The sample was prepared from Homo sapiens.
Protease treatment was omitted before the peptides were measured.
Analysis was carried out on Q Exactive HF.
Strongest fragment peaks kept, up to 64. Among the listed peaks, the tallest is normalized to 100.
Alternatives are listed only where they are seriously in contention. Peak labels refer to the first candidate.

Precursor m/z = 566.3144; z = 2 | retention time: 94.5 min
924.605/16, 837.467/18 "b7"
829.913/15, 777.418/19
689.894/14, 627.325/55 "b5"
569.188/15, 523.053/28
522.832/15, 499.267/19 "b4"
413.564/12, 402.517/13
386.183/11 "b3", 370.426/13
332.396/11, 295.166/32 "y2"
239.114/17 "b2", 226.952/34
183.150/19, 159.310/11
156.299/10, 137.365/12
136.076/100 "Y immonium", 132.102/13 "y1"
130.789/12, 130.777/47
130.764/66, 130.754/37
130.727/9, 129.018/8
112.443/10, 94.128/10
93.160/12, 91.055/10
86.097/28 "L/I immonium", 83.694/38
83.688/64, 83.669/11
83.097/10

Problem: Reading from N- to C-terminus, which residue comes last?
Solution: L/I, leucine or isoleucine.

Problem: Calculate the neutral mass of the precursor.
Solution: 1130.614 Da, which is the difference m/z − 1.00728 multiplied by 2.

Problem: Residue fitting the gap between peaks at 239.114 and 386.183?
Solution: The gap amounts to 147.069; the matching residue is phenylalanine (F) at residue mass 147.068.

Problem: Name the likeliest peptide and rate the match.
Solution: {"THFLQPIYL": 0.99}

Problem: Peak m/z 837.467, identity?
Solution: m/z 837.467 is due to b7, that is, the first 7 residues (THFLQPI), charge 1+.

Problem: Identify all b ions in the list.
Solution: b2, b3, b4, b5 and b7.

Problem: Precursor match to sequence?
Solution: m/z (calc) = 566.3135; error = +1.6 ppm.